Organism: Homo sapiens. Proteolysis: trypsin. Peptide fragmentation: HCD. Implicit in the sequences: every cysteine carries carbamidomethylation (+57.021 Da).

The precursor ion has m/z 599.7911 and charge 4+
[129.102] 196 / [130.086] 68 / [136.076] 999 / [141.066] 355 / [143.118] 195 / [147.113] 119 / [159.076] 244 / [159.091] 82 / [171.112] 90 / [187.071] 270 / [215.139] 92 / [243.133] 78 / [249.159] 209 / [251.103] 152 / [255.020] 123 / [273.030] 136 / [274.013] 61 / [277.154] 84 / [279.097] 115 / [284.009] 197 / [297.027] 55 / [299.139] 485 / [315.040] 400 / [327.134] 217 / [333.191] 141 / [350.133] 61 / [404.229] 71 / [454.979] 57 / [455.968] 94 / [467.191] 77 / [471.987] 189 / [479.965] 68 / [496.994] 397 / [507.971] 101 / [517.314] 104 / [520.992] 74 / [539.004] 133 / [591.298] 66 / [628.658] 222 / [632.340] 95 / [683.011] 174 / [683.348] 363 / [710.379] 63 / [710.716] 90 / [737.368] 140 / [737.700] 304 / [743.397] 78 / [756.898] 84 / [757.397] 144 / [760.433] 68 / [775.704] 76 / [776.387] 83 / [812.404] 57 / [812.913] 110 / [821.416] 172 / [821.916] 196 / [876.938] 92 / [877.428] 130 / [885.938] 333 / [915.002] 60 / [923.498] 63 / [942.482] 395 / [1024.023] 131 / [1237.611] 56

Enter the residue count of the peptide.
It contains 19 residues.

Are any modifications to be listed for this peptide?
No, nothing to report.

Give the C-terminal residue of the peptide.
Lysine [K].

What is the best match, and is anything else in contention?
1. ADYYLEEFKENAYKDLAWK (high, 99%)

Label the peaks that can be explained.
147.113 is y1, 333.191 is y2, 404.229 is y3, 517.314 is y4, 632.340 is y5, 760.433 is y6, 923.498 is y7, 1237.611 is y10, 756.898 is y12++, 821.416 is y13++, 885.938 is y14++, 942.482 is y15++, 628.658 is y15+++, 1024.023 is y16++, 683.011 is y16+++, 737.368 is y17+++, 775.704 is y18+++, 187.071 is b2, 350.133 is b3, 129.102 is y1-H2O, 130.086 is y1-NH3, 812.404 is y13-H2O++, 812.913 is y13-NH3++, 876.938 is y14-H2O++, 877.428 is y14-NH3++, 159.076 is a2, 215.139 is int. LE-CO, 243.133 is int. LE, 249.159 is int. YL-CO, 251.103 is int. DY-CO, 277.154 is int. YL, 279.097 is int. DY, 299.139 is int. YY-CO, 327.134 is int. YY, 136.076 is Imm-Y, 159.091 is Imm-W, 683.348 is y16+++ isotope, 737.700 is y17+++ isotope, 757.397 is y12++ isotope, 821.916 is y13++ isotope